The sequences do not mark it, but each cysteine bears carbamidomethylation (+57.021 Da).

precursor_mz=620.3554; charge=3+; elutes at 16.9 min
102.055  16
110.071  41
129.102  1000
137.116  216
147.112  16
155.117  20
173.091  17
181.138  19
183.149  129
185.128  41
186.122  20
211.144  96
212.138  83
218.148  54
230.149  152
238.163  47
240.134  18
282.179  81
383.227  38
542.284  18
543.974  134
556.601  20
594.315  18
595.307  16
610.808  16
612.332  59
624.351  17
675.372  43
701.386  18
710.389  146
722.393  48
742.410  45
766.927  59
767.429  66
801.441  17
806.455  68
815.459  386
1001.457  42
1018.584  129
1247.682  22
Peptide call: TKPLATTQPAKTSTSKAK
Estimated confidence: 90%
Modified residues: none | Molecular formula: C80H143N23O27 | Monoisotopic mass: 1858.0524 Da | Intensity explained: 74% | Bonds covered: 8 of 17 | Protein: Microtubule-associated protein 4 (MAP4, P27816) | Taxon: Homo sapiens | Order taken from the database: T1-K2, A5-T6, T7-Q8, P9-K11, T12-K16
Fragment assignments: 129.102 is y1-H2O | 815.459 is y16++ | 230.149 is b2 | 710.389 is y14++ | 543.974 is y16+++ | 1018.584 is y10 | 212.138 is b2-H2O | 282.179 is int. PLA | 806.455 is y16-H2O++ | 767.429 is y15++ 13C | 612.332 is int. PLATTQ | 766.927 is y15++ | 218.148 is y2 | 722.393 is y7 | 383.227 is int. PLAT | 1247.682 is y12 | 701.386 is y14-H2O++ | 624.351 is y12++ | 147.112 is y1

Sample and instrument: The sample derives from Homo sapiens. The sample: material: cell lysate; method: SILAC, Q Exactive; silac pair: MCF-10A vs MCF-7. Protein cleavage by trypsin. Fragment ions were generated by HCD.